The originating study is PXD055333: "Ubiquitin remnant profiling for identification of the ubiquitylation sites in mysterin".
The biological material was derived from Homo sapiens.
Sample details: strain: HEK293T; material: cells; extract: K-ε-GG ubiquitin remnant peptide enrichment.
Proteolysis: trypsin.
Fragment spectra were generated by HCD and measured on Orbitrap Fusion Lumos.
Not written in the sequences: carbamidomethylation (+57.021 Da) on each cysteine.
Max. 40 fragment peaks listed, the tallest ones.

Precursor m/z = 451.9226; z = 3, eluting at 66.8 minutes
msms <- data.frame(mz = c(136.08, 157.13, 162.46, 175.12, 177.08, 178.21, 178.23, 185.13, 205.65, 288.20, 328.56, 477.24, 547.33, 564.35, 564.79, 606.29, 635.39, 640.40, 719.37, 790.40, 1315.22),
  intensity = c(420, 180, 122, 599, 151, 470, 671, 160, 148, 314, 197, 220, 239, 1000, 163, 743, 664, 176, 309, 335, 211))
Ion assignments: 175.12 [y(1) +R], 288.20 [y(2) +L], 564.35 [y(4) +LY], 635.39 [y(5) +A], 477.24 [b(3) +K(+114.04)AY], 606.29 [b(4) +E], 719.37 [b(5) +L], 790.40 [b(6) +A], 547.33 [y(4)-NH3], 157.13 [internal LA-CO], 185.13 [internal LA], 136.08 [Y immonium]
Putative peptide: K(+114.04)AYELALYLR
Match probability: 99%
Modifications: a diglycine remnant of ubiquitin on K1
Chemical formula: C63H100N16O17
Theoretical neutral mass: 1352.7452 Da
Precursor error: +0.5 ppm
Explained intensity: 69%
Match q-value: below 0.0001
Source protein: Isoform IIb of Profilin-2 (PFN2, P35080-2)
Protein's organism: Homo sapiens
Precursor neutral mass: 1352.746 Da
Order taken from the database: K1-Y3, L7-Y8